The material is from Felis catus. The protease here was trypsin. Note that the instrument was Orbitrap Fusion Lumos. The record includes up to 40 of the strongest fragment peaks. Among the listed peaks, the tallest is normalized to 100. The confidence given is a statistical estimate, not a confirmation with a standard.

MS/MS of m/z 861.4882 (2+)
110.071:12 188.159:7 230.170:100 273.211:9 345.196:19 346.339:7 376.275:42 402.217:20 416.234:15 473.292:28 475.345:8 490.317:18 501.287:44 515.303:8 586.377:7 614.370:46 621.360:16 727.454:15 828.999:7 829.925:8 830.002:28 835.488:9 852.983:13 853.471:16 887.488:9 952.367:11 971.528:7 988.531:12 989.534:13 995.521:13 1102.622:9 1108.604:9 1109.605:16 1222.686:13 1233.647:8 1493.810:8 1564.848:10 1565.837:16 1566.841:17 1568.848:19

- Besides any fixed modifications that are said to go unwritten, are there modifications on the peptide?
  Yep: a TMT 6/10/11-plex tag on the N-terminus, carbamidomethylation on C6 and a TMT 6/10/11-plex tag on K11.

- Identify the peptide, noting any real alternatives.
    [TMT6plex]-DGVILC[Carbamidomethyl]TLMNK[TMT6plex] [99%]

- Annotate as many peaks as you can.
  y1 +K[TMT6plex] (376.275); y2 +N (490.317); y3 +M (621.360); y5 +TL (835.488); y6 +C[Carbamidomethyl] (995.521); y7 +L (1108.604); b1 +[TMT6plex]-D (345.196); b2 +G (402.217); b3 +V (501.287); b4 +I (614.370); b5 +L (727.454); b6 +C[Carbamidomethyl] (887.488); b7 +T (988.531); a3 (473.292); a4 (586.377); tag ion (230.170); b7 iso1 (989.534)

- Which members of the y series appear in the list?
  y1, y2, y3, y5, y6 and y7.